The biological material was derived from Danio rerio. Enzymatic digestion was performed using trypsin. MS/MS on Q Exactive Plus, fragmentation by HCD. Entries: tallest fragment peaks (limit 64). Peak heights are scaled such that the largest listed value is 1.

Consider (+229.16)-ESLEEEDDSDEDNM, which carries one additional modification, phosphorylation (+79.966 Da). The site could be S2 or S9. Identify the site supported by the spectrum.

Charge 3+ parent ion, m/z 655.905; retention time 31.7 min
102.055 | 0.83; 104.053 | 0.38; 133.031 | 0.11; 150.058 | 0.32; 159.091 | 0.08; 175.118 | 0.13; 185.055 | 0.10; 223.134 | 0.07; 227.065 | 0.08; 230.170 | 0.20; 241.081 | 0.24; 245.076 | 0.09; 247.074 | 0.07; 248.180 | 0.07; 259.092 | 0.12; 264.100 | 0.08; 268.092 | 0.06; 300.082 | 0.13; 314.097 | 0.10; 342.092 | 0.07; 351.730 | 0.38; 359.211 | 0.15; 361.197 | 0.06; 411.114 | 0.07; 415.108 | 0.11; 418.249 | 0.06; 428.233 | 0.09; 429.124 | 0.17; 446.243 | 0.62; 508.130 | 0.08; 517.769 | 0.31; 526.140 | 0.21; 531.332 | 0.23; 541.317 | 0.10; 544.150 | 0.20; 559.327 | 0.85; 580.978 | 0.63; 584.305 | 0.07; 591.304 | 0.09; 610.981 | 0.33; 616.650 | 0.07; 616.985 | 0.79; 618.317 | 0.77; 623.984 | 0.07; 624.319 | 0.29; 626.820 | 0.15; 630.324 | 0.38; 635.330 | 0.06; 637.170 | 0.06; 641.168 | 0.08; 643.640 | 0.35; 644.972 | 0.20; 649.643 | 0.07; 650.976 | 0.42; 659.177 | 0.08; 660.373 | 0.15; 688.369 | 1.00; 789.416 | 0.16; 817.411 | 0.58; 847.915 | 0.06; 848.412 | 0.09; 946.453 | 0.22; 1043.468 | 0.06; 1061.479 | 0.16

b2 at 446.243, b3 at 559.327 and b4 at 688.369 can be matched with the modification on S9, but not with it on S2. Assigned site S9: (+229.16)-ESLEEEDDS(+79.97)DEDNM.

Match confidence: high
Ion assignments:
* 102.055 = immonium E
* 104.053 = immonium M
* 150.058 = y1
* 230.170 = tag ion
* 247.074 = y2-17
* 264.100 = y2
* 359.211 = b1
* 418.249 = a2
* 428.233 = b2-18
* 446.243 = b2
* 531.332 = a3
* 541.317 = b3-18
* 559.327 = b3
* 660.373 = a4
* 688.369 = b4
* 789.416 = a5
* 817.411 = b5
* 946.453 = b6
* 1043.468 = b7-18
* 1061.479 = b7